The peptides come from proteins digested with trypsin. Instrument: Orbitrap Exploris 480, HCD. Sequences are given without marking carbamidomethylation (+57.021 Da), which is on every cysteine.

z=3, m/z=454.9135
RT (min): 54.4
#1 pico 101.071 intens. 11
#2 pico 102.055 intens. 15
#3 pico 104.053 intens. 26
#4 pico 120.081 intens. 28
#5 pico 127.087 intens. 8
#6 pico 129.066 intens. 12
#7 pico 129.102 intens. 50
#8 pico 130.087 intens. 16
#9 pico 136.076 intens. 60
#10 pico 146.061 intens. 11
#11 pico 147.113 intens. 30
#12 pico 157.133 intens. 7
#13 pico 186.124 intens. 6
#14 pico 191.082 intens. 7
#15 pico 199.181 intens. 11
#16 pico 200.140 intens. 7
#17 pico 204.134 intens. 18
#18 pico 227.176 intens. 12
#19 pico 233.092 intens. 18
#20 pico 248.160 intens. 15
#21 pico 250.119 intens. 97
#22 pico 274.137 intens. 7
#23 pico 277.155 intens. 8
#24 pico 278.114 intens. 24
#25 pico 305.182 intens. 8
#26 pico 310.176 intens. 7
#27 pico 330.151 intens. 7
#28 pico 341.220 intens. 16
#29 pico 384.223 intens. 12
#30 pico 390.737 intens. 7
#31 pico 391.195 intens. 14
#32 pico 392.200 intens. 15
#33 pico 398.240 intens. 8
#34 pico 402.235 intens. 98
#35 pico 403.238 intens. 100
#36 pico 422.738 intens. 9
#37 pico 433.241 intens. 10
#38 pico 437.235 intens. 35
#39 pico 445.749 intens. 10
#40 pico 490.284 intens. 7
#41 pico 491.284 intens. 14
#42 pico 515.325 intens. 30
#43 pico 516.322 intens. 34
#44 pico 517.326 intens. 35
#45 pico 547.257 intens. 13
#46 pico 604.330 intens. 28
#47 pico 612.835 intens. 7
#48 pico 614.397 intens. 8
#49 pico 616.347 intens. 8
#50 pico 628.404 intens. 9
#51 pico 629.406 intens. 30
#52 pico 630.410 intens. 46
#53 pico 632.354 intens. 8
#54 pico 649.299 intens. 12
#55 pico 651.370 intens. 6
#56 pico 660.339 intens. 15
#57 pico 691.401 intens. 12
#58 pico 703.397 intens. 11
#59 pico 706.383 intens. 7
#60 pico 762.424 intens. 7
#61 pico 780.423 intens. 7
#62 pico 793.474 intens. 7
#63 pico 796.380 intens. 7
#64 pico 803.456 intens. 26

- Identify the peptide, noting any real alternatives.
  MTKADIVNEITK 99%

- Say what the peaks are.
  102.055: immonium E
104.053: immonium M
129.102: y1-H2O+
130.087: y1-NH3+
147.113: y1+
233.092: b2+
248.160: y2+
490.284: y4+
547.257: b5+
604.330: y5+
616.347: y11++
660.339: b6+
703.397: y6+

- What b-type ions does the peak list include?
  b2, b5 and b6.

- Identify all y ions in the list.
  y1, y2, y4, y5, y6 and y11.